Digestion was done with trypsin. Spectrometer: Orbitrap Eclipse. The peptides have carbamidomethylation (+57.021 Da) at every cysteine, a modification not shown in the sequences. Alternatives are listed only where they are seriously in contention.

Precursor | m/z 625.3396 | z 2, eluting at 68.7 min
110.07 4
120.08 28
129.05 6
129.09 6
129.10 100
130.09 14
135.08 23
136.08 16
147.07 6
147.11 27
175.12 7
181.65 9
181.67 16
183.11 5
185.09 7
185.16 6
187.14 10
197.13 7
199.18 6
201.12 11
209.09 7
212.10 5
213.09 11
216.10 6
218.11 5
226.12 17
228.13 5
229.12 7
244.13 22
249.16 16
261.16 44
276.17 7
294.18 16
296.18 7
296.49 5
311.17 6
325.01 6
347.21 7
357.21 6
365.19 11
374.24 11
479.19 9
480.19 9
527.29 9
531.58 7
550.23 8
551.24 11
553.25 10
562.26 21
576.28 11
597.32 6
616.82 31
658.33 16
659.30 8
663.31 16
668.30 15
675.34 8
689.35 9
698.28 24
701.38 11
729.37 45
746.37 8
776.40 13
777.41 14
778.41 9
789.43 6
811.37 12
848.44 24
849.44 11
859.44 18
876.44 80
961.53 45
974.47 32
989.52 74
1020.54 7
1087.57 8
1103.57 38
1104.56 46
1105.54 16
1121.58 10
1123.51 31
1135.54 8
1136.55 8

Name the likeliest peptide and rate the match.
#1 RLQEMAFLNK	99%

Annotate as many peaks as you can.
129.10 -> y(1)-H2O; 876.44 -> b(7); 989.52 -> b(8); 729.37 -> b(6); 961.53 -> a(8); 261.16 -> y(2); 1103.57 -> b(9); 616.82 -> parent-NH3²⁺; 120.08 -> immonium F; 147.11 -> y(1); 848.44 -> a(7); 244.13 -> y(2)-NH3; 658.33 -> b(5); 130.09 -> y(1)-NH3; 701.38 -> a(6); 365.19 -> b(6)²⁺; 374.24 -> y(3); 527.29 -> b(4); 357.21 -> y(3)-NH3
Probably mixed in: LDGSVLLAGCDK (2+), giving 229.12 -> b(2); 479.19 -> y(4); 550.23 -> y(5); 663.31 -> y(6); 776.40 -> y(7)